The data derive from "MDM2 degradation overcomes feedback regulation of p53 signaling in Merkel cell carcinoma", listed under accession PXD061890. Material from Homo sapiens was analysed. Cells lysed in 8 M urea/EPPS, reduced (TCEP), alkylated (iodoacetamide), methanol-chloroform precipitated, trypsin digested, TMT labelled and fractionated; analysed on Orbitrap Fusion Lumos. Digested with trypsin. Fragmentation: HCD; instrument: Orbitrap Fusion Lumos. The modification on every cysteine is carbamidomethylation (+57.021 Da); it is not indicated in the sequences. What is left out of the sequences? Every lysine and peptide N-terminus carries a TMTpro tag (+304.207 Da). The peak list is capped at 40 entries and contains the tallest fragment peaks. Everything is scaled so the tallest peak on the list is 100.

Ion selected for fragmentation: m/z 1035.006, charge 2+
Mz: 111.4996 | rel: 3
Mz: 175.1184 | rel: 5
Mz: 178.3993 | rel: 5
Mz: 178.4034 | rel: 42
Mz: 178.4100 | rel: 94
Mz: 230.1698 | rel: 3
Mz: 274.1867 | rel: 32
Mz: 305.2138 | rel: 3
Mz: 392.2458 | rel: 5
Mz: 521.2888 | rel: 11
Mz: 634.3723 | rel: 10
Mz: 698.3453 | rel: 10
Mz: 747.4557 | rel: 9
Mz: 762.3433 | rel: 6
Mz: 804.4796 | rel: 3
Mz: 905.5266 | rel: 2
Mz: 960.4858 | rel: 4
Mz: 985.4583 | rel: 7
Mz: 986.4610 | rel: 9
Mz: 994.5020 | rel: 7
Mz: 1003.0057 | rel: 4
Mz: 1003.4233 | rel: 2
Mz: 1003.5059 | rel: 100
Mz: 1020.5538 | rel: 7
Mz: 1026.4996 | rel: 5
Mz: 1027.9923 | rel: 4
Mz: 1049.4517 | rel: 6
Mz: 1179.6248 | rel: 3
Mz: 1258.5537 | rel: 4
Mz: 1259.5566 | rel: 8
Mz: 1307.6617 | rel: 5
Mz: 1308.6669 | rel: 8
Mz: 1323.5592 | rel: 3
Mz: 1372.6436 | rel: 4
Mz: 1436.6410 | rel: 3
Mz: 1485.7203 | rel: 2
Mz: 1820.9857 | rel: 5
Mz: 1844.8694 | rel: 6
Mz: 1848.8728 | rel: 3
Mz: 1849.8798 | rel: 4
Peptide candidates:
  SELLGTDSAEPEM[+15.9949]DVR, probability 0.99
Modified residues: oxidation on M13
Bonds covered: 10 of 15
Species: Homo sapiens
Order not shown by the fragments: S8-E10, P11-D14
What each peak is:
175.1184	y1
274.1867	y2
305.2138	cleaved tag
392.2458	b1
521.2888	b2
634.3723	b3
698.3453	y6-CH4SO
747.4557	b4
762.3433	y6
804.4796	b5
905.5266	b6
985.4583	y9-CH4SO
1003.0057	prec-CH4SO²⁺
1020.5538	b7
1049.4517	y9
1258.5537	y12-CH4SO
1307.6617	b10
1308.6669	b10+i